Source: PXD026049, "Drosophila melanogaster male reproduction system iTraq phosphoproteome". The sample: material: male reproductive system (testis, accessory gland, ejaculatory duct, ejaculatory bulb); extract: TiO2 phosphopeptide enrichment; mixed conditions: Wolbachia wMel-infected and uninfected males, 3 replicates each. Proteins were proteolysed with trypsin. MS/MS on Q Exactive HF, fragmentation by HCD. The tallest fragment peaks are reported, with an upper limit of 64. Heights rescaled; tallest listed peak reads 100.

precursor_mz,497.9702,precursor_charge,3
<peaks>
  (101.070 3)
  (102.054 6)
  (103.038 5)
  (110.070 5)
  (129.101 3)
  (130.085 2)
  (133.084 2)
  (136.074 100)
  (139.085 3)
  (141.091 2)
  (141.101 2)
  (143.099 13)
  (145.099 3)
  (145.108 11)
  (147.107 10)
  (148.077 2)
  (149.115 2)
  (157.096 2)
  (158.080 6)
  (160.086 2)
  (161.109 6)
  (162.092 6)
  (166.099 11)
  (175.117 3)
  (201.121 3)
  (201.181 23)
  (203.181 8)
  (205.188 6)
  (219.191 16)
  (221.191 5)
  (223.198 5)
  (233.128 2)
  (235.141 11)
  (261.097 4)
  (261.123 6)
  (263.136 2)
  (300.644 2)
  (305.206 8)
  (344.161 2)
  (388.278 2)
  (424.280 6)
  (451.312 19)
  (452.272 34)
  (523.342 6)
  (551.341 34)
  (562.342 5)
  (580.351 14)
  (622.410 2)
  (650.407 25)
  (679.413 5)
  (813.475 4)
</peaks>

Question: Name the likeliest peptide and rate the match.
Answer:
- [iTRAQ8plex]-FVVYVEK[iTRAQ8plex] | 99%

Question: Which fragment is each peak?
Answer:
mz,ion
136.074,imm Y
551.341,b2
452.272,b1
650.407,b3
451.312,y1
580.351,y2
235.141,internal VY-CO
305.206,tag ion
523.342,a2
102.054,imm E
424.280,a1
562.342,y2-H2O
679.413,y3
813.475,b4
263.136,internal VY
622.410,a3

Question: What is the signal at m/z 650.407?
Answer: mz=650.407; ion=b3; description=the first 3 residues (FVV), charge 1+